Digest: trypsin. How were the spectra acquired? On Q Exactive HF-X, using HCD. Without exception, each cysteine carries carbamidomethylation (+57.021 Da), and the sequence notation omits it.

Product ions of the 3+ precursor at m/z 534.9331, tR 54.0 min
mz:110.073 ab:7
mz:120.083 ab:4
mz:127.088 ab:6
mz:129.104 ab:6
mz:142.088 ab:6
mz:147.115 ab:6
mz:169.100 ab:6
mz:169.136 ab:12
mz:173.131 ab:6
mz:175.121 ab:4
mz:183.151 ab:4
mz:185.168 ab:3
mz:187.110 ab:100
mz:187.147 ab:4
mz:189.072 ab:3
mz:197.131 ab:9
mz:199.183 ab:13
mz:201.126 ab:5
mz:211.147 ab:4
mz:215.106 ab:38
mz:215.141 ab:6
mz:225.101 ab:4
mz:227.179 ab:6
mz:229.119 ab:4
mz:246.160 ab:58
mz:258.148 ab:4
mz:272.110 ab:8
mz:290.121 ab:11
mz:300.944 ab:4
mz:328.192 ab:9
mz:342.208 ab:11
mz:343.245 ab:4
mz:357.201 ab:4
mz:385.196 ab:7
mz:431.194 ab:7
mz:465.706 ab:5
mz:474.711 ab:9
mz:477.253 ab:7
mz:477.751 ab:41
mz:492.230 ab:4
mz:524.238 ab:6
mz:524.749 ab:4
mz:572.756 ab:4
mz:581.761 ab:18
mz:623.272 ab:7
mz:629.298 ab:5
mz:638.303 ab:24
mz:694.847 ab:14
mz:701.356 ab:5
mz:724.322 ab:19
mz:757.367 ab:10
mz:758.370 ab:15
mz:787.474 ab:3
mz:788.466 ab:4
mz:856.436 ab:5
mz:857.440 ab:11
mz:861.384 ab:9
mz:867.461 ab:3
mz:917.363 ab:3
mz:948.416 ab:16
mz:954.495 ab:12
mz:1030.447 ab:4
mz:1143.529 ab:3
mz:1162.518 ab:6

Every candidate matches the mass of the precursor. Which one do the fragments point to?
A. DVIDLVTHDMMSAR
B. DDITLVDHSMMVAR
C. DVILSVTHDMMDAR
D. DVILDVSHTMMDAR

Answer: D

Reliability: 99%
Peaks accounted for: y(1) at 175.12 | y(2) at 246.16 | y(4) at 492.23 | y(5) at 623.27 | y(6) at 724.32 | y(7) at 861.38 | y(7)++ at 431.19 | y(8) at 948.42 | y(8)++ at 474.71 | y(10) at 1162.52 | y(10)++ at 581.76 | y(11)++ at 638.30 | y(12)++ at 694.85 | b(2) at 215.11 | b(3) at 328.19 | y(8)-H2O++ at 465.71 | y(10)-H2O++ at 572.76 | y(11)-H2O++ at 629.30 | a(2) at 187.11 | int(IL-CO) at 199.18 | int(SH) at 225.10 | int(IL) at 227.18 | int(ILD) at 342.21 | Imm-H at 110.07